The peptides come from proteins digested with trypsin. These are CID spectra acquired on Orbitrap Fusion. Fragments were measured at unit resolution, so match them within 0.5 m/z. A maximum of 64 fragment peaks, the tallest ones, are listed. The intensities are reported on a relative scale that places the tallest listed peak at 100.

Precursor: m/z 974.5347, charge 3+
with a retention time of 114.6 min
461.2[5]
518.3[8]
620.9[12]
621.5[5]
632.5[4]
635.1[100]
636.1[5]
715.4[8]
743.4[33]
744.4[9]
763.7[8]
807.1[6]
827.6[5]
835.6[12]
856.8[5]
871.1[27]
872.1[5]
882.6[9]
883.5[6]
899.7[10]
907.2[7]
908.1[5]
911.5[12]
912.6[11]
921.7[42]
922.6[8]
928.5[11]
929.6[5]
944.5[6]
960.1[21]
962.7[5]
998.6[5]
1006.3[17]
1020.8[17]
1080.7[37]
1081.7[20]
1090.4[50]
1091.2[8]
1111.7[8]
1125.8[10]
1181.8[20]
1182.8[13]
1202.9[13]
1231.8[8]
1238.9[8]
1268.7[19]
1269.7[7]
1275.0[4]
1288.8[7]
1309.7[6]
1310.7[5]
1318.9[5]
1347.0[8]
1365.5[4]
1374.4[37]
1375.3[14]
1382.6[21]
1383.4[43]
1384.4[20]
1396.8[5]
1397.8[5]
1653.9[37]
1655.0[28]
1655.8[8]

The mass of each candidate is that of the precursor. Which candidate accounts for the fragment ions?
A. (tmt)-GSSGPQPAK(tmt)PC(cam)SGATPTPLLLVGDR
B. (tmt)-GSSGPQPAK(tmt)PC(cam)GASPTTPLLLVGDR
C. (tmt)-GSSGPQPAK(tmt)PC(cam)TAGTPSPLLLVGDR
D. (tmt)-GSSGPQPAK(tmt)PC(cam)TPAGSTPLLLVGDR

Answer: A
How many b and y ions does each candidate match? 27 for A, 22 for B, 22 for C and 21 for D.

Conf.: 99%
Peaks accounted for: 461.2: b3 | 518.3: b4 | 635.1: b9(2+) | 715.4: a6 | 743.4: b6 | 744.4: b6 13C | 763.7: b11(2+) | 807.1: b12(2+) | 827.6: y16(2+) | 835.6: b13(2+) | 871.1: b14(2+) | 882.6: y8 | 911.5: b8 | 921.7: b15(2+) | 1006.3: y17(2+) | 1020.8: b17(2+) | 1080.7: y10 | 1081.7: y10 13C | 1090.4: y19(2+) | 1125.8: b19(2+) | 1181.8: y11 | 1182.8: y11 13C | 1202.9: y21(2+) | 1238.9: b21(2+) | 1268.7: b9 | 1269.7: b9 13C | 1275.0: y23(2+) | 1309.7: y13 | 1310.7: y13 13C | 1365.5: b24-H2O(2+) | 1374.4: b24(2+) | 1396.8: y14 | 1397.8: y14 13C | 1653.9: y16 | 1655.0: y16 13C